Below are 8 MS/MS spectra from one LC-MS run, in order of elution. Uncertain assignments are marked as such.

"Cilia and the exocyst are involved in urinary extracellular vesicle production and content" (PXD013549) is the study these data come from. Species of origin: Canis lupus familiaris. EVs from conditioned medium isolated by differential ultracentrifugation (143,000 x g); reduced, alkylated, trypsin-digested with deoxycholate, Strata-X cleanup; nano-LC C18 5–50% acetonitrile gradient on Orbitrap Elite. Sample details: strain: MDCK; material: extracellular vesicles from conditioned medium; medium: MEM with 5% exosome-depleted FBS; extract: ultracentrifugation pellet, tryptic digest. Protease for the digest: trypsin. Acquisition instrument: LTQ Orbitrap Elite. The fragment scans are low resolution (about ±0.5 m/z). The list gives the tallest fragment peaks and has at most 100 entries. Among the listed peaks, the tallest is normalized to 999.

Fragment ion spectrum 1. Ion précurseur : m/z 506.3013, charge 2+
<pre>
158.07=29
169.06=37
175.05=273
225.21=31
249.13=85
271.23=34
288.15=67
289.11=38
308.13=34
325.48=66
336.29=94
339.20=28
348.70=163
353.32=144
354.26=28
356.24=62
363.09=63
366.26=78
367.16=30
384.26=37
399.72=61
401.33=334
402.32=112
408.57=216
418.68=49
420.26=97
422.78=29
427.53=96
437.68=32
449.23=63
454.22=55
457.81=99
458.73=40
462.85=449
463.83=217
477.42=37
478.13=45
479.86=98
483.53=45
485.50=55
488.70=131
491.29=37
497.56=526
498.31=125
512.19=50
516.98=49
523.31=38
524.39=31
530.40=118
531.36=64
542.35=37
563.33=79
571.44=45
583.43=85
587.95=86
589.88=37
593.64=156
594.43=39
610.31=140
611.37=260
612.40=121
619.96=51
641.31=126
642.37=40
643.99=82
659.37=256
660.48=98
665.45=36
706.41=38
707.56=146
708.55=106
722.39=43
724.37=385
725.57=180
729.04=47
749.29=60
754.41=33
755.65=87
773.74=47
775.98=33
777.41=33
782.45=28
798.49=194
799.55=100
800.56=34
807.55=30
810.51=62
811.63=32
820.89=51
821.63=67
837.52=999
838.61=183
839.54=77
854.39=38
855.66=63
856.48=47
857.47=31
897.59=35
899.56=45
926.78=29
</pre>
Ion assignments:
- y1 +R, 175.05
- y2 +L, 288.15
- y3 +L, 401.33
- y4 +E, 530.40
- y5 +E, 659.37
- y6²⁺ +R, 408.57
- y7²⁺ +V, 457.81
- b3 +PVR, 353.32
- b5 +EE, 611.37
- b6 +L, 724.37
- b7 +L, 837.52
- y2-NH3, 271.23
- y3-NH3, 384.26
- y6-NH3, 798.49
- y7-NH3, 897.59
- b3-NH3, 336.29
- b6-H2O, 706.41
- parent-H2O²⁺, 497.56
- b3+i, 354.26
- y3+i, 402.32
- b5+i, 612.40
- y5+i, 660.48
- b6+i, 725.57
- y6-NH3+i, 799.55
- b7+i, 838.61
Best match: PVREELLR [firm]
Calculated monoisotopic mass: 1010.5873 Da
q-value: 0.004

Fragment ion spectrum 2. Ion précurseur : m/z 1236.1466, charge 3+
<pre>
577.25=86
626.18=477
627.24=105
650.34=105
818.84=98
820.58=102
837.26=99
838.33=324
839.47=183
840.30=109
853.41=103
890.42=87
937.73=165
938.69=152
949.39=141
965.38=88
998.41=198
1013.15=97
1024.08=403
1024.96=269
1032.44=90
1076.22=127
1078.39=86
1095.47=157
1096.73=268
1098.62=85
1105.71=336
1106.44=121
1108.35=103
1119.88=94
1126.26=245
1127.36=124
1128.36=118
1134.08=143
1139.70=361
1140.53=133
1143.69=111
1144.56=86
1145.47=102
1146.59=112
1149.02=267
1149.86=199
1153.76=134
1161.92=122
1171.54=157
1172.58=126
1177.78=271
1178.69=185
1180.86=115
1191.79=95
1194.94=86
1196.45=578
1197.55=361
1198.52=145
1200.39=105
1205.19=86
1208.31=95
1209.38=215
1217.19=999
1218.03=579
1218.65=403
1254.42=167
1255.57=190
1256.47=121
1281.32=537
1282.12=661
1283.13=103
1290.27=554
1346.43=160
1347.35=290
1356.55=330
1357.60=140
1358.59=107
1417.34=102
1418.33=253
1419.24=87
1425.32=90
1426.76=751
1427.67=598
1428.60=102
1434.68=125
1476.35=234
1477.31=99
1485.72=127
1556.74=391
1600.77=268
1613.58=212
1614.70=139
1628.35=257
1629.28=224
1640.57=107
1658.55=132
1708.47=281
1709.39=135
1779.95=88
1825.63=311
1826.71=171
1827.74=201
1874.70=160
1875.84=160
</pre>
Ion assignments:
- y5, 626.18
- y7 +PD, 838.33
- y8 +C(cam), 998.41
- y10 +PT, 1196.45
- y11 +C(cam), 1356.55
- y13 +EK, 1613.58
- y15 +TC(cam), 1874.70
- y15²⁺, 937.73
- y17²⁺ +GD, 1024.08
- y18²⁺ +Y, 1105.71
- y19²⁺ +S, 1149.02
- y20²⁺ +G, 1177.78
- y22²⁺ +QP, 1290.27
- y23²⁺ +I, 1346.43
- y24²⁺ +C(cam), 1426.76
- y25²⁺ +V, 1476.35
- y28²⁺ +GSC(cam), 1628.35
- y29²⁺ +C(cam), 1708.47
- b7, 853.41
- b8 +C(cam), 1013.15
- b9 +I, 1126.26
- b10 +Q, 1254.42
- b14, 1658.55
- b30²⁺, 1779.95
- b9-H2O, 1108.35
- b14-H2O, 1640.57
- y5+i, 627.24
- y7+i, 839.47
- b9+i, 1127.36
- y10+i, 1197.55
- y11+i, 1357.60
- y13+i, 1614.70
- y15+i, 1875.84
Best match: C(cam)EC(cam)GSC(cam)VC(cam)IQPGSYGDTC(cam)EKC(cam)PTC(cam)PDAC(cam)TFK isolated at M+2 [firm]
Calculated monoisotopic mass: 3703.3944 Da

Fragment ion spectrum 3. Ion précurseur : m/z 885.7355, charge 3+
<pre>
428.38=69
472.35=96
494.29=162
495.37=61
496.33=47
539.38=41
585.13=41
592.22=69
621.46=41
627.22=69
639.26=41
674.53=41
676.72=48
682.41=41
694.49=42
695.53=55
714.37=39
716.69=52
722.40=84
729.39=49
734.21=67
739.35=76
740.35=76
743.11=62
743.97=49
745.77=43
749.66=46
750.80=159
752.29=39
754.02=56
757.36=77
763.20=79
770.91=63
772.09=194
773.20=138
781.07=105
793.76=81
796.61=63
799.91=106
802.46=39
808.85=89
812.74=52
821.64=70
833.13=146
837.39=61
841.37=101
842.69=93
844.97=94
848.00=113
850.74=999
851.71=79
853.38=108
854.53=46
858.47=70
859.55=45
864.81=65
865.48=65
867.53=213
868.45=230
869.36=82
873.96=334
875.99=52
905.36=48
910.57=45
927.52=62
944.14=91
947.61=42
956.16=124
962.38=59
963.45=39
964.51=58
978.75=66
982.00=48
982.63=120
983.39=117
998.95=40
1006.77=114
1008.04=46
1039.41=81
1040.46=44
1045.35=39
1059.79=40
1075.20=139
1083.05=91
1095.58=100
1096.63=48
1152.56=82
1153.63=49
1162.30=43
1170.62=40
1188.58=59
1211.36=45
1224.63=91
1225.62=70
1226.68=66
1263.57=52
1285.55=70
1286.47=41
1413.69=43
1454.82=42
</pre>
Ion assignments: no assignments
Best match: unknown

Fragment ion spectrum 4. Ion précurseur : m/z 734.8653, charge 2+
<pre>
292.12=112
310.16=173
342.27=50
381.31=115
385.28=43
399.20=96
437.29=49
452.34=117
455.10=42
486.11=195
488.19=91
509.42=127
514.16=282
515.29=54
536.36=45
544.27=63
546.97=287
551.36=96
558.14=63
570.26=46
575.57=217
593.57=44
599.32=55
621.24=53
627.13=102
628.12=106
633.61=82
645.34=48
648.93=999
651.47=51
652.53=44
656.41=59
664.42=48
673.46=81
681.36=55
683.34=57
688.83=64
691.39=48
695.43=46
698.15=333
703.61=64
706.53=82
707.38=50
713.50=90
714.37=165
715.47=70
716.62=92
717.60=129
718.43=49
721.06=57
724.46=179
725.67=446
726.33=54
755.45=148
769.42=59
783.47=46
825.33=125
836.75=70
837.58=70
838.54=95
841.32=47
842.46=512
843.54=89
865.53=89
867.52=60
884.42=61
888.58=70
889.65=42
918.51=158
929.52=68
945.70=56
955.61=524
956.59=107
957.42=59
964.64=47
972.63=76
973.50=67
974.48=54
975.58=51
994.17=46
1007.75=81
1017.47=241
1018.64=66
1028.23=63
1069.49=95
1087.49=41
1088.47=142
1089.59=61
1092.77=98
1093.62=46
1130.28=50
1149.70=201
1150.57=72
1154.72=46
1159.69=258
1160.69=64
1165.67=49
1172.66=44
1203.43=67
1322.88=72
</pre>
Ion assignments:
- y2 +YK, 310.16
- y3 +A, 381.31
- y4 +A, 452.34
- y5 +V, 551.36
- y6 +Y, 714.37
- y7 +Q, 842.46
- y8 +I, 955.61
- y9 +H, 1092.77
- y9²⁺, 546.97
- y10 +G, 1149.70
- y10²⁺, 575.57
- y11²⁺ +F, 648.93
- b4, 514.16
- b5 +I, 627.13
- b6 +Q, 755.45
- b7 +Y, 918.51
- b8 +V, 1017.47
- b8²⁺, 509.42
- b9 +A, 1088.47
- b10 +A, 1159.69
- b11 +Y, 1322.88
- a2, 292.12
- a5, 599.32
- parent-H2O²⁺, 725.67
- b4+i, 515.29
- y6+i, 715.47
- y7+i, 843.54
- y8+i, 956.59
- b8+i, 1018.64
- b9+i, 1089.59
- y9+i, 1093.62
- y10+i, 1150.57
- b10+i, 1160.69
Best match: (cam)-DFGHIQYVAAYK [fair] / D(cam)FGHIQYVAAYK [speculative]

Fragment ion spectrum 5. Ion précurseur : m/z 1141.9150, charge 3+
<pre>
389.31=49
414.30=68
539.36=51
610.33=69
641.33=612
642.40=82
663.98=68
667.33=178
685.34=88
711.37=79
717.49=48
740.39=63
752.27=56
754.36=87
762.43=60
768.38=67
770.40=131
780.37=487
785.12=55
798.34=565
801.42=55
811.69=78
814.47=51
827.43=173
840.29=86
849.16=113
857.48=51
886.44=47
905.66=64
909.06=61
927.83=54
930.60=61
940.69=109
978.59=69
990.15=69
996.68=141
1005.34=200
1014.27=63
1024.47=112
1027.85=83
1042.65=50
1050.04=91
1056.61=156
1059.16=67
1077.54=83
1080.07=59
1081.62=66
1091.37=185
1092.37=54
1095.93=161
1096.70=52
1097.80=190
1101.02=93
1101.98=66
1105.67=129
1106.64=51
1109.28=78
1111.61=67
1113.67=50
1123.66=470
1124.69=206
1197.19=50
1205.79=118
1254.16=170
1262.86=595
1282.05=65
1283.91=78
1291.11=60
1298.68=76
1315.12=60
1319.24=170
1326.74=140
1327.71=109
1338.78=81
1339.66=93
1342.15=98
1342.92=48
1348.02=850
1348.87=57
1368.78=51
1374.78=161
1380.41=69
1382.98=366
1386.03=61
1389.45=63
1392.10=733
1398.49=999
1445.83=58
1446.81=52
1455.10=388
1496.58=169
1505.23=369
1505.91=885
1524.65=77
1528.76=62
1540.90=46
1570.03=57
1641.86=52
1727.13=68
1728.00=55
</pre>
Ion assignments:
- y6, 641.33
- y7 +V, 740.39
- y8 +S, 827.43
- y9 +L, 940.69
- y13, 1326.74
- y16²⁺ +QNK, 849.16
- y17²⁺ +L, 905.66
- y19²⁺ +QA, 1005.34
- y21²⁺ +GD, 1091.37
- y23²⁺ +QT, 1205.79
- y24²⁺ +N, 1262.86
- y25²⁺ +I, 1319.24
- y26²⁺ +G, 1348.02
- y27²⁺ +T, 1398.49
- y28²⁺ +L, 1455.10
- y29²⁺ +T, 1505.23
- b22²⁺, 1097.80
- b26²⁺, 1298.68
- b27²⁺ +S, 1342.15
- b28²⁺ +V, 1392.10
- b31²⁺ +PSN, 1540.90
- y26-H2O²⁺, 1338.78
- b7-H2O, 610.33
- b8-H2O, 711.37
- b9-H2O, 768.38
- b12-H2O, 1123.66
- b16-H2O, 1524.65
- b28-H2O²⁺, 1382.98
- b17-H2O²⁺ or y23-H2O³⁺, 798.34
- y6+i, 642.40
- b12-H2O+i, 1124.69
- y13+i, 1327.71
Best match: AADGVTLTGINQTGDQALQNKPSSDLSVPSNPAR isolated at M+1 [firm]
Calculated monoisotopic mass: 3421.7074 Da
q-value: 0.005
From protein: Protein kinase C and casein kinase substrate in neurons 2 (PACSIN2, A0A8C0M571)
Location: 320-353

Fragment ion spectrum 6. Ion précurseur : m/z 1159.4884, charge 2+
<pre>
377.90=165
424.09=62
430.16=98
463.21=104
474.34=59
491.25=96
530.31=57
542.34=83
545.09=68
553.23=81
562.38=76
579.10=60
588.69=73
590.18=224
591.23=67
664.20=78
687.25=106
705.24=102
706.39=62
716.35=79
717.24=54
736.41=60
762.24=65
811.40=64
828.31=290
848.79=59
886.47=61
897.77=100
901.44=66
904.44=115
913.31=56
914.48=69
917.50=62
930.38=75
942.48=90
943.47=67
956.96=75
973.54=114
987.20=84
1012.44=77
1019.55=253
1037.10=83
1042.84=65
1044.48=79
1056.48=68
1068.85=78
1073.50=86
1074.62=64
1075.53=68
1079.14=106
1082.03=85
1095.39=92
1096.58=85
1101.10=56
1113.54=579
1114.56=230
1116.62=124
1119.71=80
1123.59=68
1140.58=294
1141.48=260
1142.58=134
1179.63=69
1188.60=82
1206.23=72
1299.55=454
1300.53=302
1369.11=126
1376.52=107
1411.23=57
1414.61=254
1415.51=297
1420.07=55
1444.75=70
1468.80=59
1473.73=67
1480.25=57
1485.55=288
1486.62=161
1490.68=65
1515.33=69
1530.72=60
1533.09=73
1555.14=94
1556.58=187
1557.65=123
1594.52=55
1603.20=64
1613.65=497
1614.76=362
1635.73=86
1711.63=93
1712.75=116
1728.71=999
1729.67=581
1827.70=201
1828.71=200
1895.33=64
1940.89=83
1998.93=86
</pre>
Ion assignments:
- y3 +NYK, 424.09
- y4 +E, 553.23
- y6 +FQ, 828.31
- y7 +N, 942.48
- y8 +N, 1056.48
- y9 +G, 1113.54
- y10 +W, 1299.55
- y11 +D, 1414.61
- y12 +A, 1485.55
- y13 +A, 1556.58
- y14 +G, 1613.65
- y15 +N(deam), 1728.71
- y16 +V, 1827.70
- y16²⁺, 914.48
- y17 +L, 1940.89
- b3 +C(cam)C(cam)G, 377.90
- b4 +L, 491.25
- b5 +V, 590.18
- b6 +N(deam), 705.24
- b7 +G, 762.24
- b9 +AA, 904.44
- b13, 1376.52
- y5-NH3, 664.20
- y6-NH3, 811.40
- y9-H2O, 1095.39
- y15-NH3, 1711.63
- b6-H2O, 687.25
- a4, 463.21
- b5+i, 591.23
- y7+i, 943.47
- y9+i, 1114.56
- y10+i, 1300.53
- y12+i, 1486.62
- y13+i, 1557.65
- y14+i, 1614.76
- y15-NH3+i, 1712.75
- y15+i, 1729.67
- y16+i, 1828.71
Best match: C(cam)C(cam)GLVN(deam)GAADWGNNFQENYK [firm]
Calculated monoisotopic mass: 2316.9528 Da
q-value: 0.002
From protein: Tetraspanin (TSPAN8, A0A8C0S7T2)
Location: 151-170

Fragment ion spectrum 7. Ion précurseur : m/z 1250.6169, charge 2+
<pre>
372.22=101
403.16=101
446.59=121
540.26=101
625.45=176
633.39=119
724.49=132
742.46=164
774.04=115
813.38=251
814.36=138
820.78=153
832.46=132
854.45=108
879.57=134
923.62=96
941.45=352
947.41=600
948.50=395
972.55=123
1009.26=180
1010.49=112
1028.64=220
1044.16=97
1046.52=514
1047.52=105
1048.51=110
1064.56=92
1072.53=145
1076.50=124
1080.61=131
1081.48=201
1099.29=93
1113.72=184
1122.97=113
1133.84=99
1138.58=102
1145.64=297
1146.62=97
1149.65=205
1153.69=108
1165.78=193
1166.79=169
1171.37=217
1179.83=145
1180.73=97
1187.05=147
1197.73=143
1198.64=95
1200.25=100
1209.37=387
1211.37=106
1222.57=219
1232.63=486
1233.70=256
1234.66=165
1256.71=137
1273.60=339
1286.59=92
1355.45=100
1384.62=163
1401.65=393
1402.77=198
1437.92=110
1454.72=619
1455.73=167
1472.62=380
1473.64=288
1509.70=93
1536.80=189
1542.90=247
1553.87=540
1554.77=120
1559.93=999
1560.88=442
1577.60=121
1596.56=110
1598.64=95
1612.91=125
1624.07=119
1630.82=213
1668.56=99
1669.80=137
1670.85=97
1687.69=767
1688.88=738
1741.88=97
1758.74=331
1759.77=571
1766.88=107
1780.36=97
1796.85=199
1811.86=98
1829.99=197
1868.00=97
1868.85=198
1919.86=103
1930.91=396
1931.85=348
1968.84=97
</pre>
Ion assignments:
- y4, 403.16
- y6 +TE, 633.39
- y8 +QA, 832.46
- y9 +D, 947.41
- y10 +V, 1046.52
- y11 +V, 1145.64
- y12 +Q, 1273.60
- y13 +Q, 1401.65
- y14 +A, 1472.62
- y15 +S, 1559.93
- y16 +A, 1630.82
- y17 +G, 1687.69
- y18 +A, 1758.74
- y19 +A, 1829.99
- y20 +T, 1930.91
- y24²⁺, 1179.83
- b8, 742.46
- b9 +A, 813.38
- b11 +GA, 941.45
- b16, 1454.72
- b17 +V, 1553.87
- b19 +DQ, 1796.85
- b20 +A, 1868.00
- b21 +T, 1968.84
- y13-NH3, 1384.62
- y17-H2O, 1669.80
- y19-H2O, 1811.86
- b13-H2O, 1081.48
- b17-NH3, 1536.80
- a4, 372.22
- y9+i, 948.50
- y10+i, 1047.52
- y11+i, 1146.62
- y13+i, 1402.77
- b16+i, 1455.73
- y14+i, 1473.64
- b17+i, 1554.77
- y15+i, 1560.88
- y17-H2O+i, 1670.85
- y17+i, 1688.88
- y20+i, 1931.85
Best match: AAQEAVTAAGASAQQVVDQATEAGQK [firm]
Calculated monoisotopic mass: 2499.2201 Da
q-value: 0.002
From protein: Adiposis regulatory factor (ADIRF, A0A8C0R9M3)
Location: 16-41

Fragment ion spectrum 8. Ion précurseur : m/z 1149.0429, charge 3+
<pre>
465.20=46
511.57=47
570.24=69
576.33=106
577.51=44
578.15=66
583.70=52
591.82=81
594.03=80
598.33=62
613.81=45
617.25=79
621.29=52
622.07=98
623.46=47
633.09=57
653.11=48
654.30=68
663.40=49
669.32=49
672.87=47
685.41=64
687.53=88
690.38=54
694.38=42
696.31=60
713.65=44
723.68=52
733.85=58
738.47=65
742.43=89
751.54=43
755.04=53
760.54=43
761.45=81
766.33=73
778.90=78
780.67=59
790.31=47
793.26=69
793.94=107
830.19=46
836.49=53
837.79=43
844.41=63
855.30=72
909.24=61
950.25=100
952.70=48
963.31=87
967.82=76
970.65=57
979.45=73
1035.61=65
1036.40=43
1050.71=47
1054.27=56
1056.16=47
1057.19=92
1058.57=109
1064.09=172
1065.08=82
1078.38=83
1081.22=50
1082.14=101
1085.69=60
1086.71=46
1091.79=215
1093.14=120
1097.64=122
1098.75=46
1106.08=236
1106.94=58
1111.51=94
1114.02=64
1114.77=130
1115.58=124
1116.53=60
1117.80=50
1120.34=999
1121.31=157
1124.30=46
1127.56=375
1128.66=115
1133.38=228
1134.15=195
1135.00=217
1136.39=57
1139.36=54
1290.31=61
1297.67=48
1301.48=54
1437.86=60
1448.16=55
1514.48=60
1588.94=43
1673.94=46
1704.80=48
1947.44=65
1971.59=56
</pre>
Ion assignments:
- b10, 1135.00
- b17²⁺, 952.70
- b19²⁺ +VL, 1058.57
Best match: WVIIGLLILLILLLFVAVLLYSLPNYLSMK isolated at M+1 [speculative] / WVIIGLLILLILLLFVAVLLYSLPN(deam)YLSMK [speculative]